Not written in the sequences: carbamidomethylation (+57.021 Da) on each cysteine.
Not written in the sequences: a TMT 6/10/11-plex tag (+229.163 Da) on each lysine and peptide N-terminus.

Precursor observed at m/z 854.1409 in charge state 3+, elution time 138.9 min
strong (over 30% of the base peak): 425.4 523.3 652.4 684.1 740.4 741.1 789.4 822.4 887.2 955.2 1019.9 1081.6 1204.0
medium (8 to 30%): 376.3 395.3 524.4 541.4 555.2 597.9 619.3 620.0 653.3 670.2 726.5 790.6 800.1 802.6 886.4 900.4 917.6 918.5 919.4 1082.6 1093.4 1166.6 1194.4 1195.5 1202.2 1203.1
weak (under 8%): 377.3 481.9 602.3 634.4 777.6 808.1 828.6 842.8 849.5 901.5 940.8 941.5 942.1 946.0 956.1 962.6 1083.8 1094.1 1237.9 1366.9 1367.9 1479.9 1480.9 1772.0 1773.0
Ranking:
- FKDIFQEIYEHEFK | 0.99
Modified residues: only the fixed ones
Elemental formula: C114[13C]12H185N22[15N]3O31
Mass error: +1.0 ppm
Share of listed intensity explained: 70%
Cleavages seen: 12 of 13
Protein's organism: Paratrimastix pyriformis
Peak annotations:
376.3	y1+
377.3	b1+
395.3	y4++
425.4	b3++
481.9	b4++
523.3	y2+
524.4	y2+ M+1
541.4	y6++
555.2	b5++
597.9	y7++
619.3	b6++
634.4	y3-H2O+
652.4	y3+
653.3	y3+ M+1
684.1	b7++
726.5	y9++
740.4	b8++
789.4	y4+
800.1	y10++
822.4	b9++
849.5	b3+
886.4	b10++
900.4	y5-H2O+
918.5	y5+
919.4	y5+ M+1
946.0	b11-H2O++
955.2	b11++
962.6	b4+
1019.9	b12++
1081.6	y6+
1082.6	y6+ M+1
1093.4	b13++
1237.9	b6+
1366.9	b7+
1367.9	b7+ M+1
1479.9	b8+
1480.9	b8+ M+1
1772.0	b10+
1773.0	b10+ M+1

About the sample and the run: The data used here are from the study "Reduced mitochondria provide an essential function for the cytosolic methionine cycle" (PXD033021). The sample was taken from Paratrimastix pyriformis. Experimental condition: material: cells; tmt channels: differential centrifugation subcellular fractions (LOPIT). Proteins were cut into peptides with trypsin. Note that the data were acquired on Orbitrap Fusion with CID fragmentation. Fragment tolerance: 0.5 m/z.